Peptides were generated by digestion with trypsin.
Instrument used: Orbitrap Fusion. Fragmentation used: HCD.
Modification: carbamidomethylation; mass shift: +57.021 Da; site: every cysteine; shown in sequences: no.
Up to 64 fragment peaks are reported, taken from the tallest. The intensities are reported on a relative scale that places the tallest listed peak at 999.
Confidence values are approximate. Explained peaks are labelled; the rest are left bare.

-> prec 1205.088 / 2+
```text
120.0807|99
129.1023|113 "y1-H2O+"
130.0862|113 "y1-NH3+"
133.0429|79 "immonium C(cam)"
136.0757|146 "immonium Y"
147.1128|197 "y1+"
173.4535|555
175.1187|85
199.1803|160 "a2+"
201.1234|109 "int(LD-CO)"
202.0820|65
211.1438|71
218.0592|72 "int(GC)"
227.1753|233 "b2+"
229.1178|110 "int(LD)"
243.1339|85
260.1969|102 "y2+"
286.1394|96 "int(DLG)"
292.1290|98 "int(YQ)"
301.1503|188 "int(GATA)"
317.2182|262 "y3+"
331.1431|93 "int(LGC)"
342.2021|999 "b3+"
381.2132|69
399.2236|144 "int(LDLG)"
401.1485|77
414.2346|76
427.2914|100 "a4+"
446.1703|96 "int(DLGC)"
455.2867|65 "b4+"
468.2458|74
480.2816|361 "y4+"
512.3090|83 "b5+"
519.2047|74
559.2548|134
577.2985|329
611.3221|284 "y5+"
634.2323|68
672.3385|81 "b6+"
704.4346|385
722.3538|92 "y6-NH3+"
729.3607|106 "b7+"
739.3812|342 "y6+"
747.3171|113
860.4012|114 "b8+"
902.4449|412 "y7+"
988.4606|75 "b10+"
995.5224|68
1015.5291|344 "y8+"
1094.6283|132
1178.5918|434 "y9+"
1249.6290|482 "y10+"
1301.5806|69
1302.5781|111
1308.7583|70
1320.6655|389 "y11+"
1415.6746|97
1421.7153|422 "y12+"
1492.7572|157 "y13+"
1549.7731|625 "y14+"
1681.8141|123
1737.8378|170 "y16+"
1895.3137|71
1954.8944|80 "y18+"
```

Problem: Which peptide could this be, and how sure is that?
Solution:
* ILDLGCGMGATAAYLYQMYGIK, very high, 99%